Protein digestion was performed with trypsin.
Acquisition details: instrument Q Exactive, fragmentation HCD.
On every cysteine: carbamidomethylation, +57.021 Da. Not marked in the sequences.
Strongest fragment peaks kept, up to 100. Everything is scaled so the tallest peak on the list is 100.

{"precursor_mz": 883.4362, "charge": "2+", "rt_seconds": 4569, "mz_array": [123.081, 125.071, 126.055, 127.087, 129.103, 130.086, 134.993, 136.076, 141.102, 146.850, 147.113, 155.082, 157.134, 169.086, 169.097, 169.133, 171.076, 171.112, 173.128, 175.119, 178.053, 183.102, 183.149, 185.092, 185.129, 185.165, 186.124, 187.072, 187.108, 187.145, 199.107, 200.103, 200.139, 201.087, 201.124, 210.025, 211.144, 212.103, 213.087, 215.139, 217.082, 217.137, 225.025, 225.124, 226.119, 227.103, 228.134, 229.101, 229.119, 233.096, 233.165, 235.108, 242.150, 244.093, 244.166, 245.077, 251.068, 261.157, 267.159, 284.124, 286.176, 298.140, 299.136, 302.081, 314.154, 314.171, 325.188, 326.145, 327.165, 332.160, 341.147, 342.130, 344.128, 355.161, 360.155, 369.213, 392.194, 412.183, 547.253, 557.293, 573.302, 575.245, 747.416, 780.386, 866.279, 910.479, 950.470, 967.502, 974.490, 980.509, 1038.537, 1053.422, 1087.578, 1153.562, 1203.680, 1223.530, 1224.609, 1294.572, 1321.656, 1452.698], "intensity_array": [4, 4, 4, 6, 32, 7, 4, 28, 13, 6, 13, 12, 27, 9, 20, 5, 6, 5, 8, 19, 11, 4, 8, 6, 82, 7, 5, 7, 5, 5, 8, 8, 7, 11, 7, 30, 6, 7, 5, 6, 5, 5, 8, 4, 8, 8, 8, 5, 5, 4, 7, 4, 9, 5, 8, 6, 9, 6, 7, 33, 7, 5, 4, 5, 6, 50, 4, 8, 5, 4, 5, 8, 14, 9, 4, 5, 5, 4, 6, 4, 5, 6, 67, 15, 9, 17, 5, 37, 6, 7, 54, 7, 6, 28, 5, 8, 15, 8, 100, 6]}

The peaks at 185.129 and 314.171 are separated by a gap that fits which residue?
Between the peaks lies a gap of 129.042, matching glutamate (E), for which the residue mass is 129.043.

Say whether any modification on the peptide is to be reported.
No, there is none to report.

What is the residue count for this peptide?
A total of 17 residues.

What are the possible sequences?
LAEMPADAGYPAYLGAR
Confidence in the match: 0.99

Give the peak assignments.
175.119  y1 +R
747.416  y7
910.479  y8 +Y
967.502  y9 +G
1038.537  y10 +A
1153.562  y11 +D
1224.609  y12 +A
1321.656  y13 +P
1452.698  y14 +M
185.129  b2 +LA
314.171  b3 +E
950.470  y9-17
157.134  a2
286.176  a3
141.102  int. PA-28
169.097  int. PA
171.112  int. LG
187.072  int. AD
201.087  int. AE
229.101  int. MP
235.108  int. AY
242.150  int. LGA
244.093  int. DAG
284.124  int. PAD
332.160  int. YPA
355.161  int. PADA
412.183  int. PADAG
573.302  int. PAYLGA
575.245  int. PADAGY
136.076  imm(Y)